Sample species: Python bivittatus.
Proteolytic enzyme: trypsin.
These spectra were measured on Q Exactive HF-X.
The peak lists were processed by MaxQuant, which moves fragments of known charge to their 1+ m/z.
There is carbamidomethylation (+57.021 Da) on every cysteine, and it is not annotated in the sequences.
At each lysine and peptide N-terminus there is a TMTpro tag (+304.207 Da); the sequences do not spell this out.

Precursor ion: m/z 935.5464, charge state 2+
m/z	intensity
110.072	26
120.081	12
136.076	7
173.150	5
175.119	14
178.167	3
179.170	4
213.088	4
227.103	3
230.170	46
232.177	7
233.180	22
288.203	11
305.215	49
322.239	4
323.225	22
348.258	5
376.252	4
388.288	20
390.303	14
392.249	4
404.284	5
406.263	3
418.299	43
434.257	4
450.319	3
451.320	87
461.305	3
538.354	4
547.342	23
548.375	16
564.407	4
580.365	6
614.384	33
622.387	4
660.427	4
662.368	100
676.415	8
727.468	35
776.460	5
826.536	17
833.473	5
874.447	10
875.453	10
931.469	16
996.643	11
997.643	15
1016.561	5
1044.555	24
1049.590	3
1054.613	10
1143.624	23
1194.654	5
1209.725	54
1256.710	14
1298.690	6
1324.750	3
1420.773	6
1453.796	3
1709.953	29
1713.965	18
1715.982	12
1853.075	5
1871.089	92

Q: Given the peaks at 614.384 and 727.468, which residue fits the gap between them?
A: Gap 113.084: leucine or isoleucine (L/I), residue mass 113.084.

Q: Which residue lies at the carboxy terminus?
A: Lysine, i.e. K.

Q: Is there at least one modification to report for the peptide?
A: No modification to report.

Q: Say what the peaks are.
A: 451.32: y1, 614.38: y2, 727.47: y3, 826.54: y4, 996.64: y6, 418.30: b1, 547.34: b2, 662.37: b3, 874.45: b5, 931.47: b6, 1044.56: b7, 1143.62: b8, 1256.71: b9, 390.30: a1, 1016.56: a7, 213.09: int DP, 136.08: Imm-Y, 305.22: tag ion, 875.45: b5 isotope

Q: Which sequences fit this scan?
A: {"LEDPDGIVLYK": "99%"}

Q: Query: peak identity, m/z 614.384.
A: The peak at m/z 614.384 belongs to y2, i.e. the last 2 residues (YK), charge 1+.

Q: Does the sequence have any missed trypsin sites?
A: Missed cleavages: none.

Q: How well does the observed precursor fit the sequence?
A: The theoretical value, m/z 935.5445, yields a relative error of +2.0 ppm.

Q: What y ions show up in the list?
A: y1, y2, y3, y4 and y6.